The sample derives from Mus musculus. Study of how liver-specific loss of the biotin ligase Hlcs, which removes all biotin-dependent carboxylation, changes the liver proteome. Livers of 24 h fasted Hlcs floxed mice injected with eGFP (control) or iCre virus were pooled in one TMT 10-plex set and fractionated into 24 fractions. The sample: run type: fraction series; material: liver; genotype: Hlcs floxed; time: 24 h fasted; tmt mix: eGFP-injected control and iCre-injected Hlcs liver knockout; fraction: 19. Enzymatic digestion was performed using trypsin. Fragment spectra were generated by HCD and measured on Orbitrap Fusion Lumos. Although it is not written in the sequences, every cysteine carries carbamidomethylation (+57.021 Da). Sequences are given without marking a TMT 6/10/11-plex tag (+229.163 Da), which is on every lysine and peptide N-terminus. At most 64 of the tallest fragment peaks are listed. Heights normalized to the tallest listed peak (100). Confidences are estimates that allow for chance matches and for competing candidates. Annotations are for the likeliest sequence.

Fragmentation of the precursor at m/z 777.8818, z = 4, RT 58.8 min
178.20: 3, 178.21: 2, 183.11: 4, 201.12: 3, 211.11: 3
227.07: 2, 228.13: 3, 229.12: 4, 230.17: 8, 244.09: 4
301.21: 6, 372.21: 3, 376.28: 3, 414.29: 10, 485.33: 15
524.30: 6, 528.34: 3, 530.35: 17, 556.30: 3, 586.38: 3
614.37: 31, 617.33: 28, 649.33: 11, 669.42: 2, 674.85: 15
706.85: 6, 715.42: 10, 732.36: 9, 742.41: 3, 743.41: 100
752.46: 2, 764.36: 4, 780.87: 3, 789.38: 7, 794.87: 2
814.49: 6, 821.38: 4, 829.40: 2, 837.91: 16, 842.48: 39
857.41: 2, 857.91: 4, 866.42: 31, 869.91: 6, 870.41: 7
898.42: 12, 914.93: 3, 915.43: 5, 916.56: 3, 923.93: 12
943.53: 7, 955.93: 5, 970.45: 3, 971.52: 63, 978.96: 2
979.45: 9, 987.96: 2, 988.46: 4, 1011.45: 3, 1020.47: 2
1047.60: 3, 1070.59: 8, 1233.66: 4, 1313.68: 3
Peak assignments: {"376.28": "y1 +K", "530.35": "y3 +PG", "556.30": "y7²⁺", "649.33": "y9²⁺ +GE", "706.85": "y10²⁺ +D", "764.36": "y11²⁺ +D", "821.38": "y12²⁺ +N", "869.91": "y13²⁺ +P", "898.42": "y14²⁺ +G", "955.93": "y15²⁺ +D", "301.21": "b1 +A", "414.29": "b2 +L", "485.33": "b3 +A", "614.37": "b4 +E", "743.41": "b5 +E", "842.48": "b6 +V", "971.52": "b7 +E", "1070.59": "b8 +V", "1313.68": "b10 +QD", "669.42": "y4-NH3", "1047.60": "y7-CH4SO", "524.30": "y7-CH4SO²⁺", "1233.66": "y9-CH4SO", "617.33": "y9-CH4SO²⁺", "674.85": "y10-CH4SO²⁺", "732.36": "y11-CH4SO²⁺", "789.38": "y12-CH4SO²⁺", "837.91": "y13-CH4SO²⁺", "866.42": "y14-CH4SO²⁺", "923.93": "y15-CH4SO²⁺", "1011.45": "y16-NH3²⁺", "586.38": "a4", "715.42": "a5", "814.49": "a6", "943.53": "a7", "201.12": "int. EV-CO", "211.11": "int. EV-H2O", "228.13": "int. VQ", "229.12": "int. EV", "244.09": "int. QD", "230.17": "intact tag", "870.41": "y13²⁺ 13C"}
Sequence: ALAEEVEVQDGPNDDGEM[Oxidation]FMRPGK [50%] or ALAEEVEVQDGPNDDGEMFM[Oxidation]RPGK [45%]
Observed mass: 3107.498 Da